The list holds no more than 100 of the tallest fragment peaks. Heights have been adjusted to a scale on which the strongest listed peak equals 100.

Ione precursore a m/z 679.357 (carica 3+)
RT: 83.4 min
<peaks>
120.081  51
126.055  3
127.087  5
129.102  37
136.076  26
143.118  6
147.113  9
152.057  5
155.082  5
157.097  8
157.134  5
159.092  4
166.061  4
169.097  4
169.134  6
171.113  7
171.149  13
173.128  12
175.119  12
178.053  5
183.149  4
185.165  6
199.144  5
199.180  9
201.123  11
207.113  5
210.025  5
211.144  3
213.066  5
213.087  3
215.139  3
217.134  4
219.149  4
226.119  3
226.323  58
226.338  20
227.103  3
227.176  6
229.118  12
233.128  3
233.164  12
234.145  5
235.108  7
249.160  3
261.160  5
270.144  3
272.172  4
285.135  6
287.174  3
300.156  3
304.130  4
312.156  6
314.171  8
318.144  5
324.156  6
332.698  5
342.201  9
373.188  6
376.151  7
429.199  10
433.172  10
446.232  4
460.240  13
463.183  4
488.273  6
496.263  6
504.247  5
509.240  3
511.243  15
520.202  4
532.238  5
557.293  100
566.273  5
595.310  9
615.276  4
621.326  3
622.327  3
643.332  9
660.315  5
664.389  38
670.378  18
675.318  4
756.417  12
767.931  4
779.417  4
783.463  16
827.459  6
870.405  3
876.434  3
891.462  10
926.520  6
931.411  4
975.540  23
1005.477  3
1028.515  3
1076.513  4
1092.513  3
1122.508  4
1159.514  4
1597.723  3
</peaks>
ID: FSSSIVGPYDSIILPPESK
Confidence: good, 90%
Alternative assignments: none
Elemental formula: C94H146N20O30 | Calculated monoisotopic mass: 2035.0514 Da | Intensity explained: 38% | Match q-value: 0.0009 | From protein: Oxaloacetate tautomerase Fahd2a, mitochondrial (Fahd2a, B2RYW9) | Residues: 136-154 | Taxon: Rattus norvegicus
Peak labels:
m/z 557.29: y5
m/z 120.08: imm(F)
m/z 129.10: y1-H2O
m/z 136.08: imm(Y)
m/z 670.38: y6
m/z 783.46: y7
m/z 460.24: y4
m/z 433.17: int(GPYD)
m/z 147.11: y1
m/z 376.15: int(PYD)
m/z 235.11: b2
m/z 324.16: int(PPE)
m/z 234.15: y2
m/z 504.25: b5-H2O
m/z 207.11: a2
m/z 318.14: int(GPY)
m/z 304.13: b3-H2O
m/z 1122.51: b11-H2O
m/z 463.18: int(PYDS)
m/z 270.14: y5-H2O++
m/z 622.33: y11-H2O++
m/z 621.33: b6

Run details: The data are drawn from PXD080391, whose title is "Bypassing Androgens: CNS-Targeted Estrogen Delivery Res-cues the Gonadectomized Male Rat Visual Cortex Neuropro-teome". Species: Rattus norvegicus. The peptides result from digestion with trypsin. The peptides were measured on Orbitrap Exploris 480.